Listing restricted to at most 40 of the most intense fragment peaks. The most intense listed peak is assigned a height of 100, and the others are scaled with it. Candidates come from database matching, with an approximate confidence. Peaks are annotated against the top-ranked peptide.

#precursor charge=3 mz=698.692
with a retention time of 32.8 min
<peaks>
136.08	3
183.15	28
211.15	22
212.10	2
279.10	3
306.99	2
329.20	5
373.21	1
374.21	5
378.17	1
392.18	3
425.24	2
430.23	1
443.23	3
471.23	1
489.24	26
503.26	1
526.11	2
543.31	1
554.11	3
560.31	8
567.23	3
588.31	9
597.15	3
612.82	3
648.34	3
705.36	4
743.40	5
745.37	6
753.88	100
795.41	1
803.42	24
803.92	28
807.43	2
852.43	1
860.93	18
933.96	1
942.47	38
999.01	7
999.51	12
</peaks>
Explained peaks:
| m/z | ion |
|---|---|
| 136.08 | imm(Y) |
| 183.15 | a2 |
| 211.15 | b2 |
| 212.10 | PN internal |
| 279.10 | YD internal |
| 329.20 | y3 |
| 374.21 | b3 |
| 378.17 | YDV internal |
| 392.18 | LYD internal |
| 471.23 | b4-H2O |
| 489.24 | b4 |
| 560.31 | a5 |
| 588.31 | b5 |
| 612.82 | y13^2+ |
| 648.34 | y14^2+ |
| 705.36 | y15^2+ |
| 745.37 | y16-NH3^2+ |
| 753.88 | y16^2+ |
| 803.42 | y17^2+ |
| 803.92 | y17^2+ isotope |
| 807.43 | y8-NH3 |
| 852.43 | b8-H2O |
| 860.93 | y18^2+ |
| 933.96 | y19-NH3^2+ |
| 942.47 | y19^2+ |
| 999.01 | y20^2+ |
| 999.51 | y20^2+ isotope |
First choice: PLYDVPNASGGQAGGPQRPGR - 90%
Bond coverage: 9 of 20 | Order not shown by the fragments: S9-R18, P19-R21

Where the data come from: Derived from Homo sapiens. Fragment ions were generated by HCD.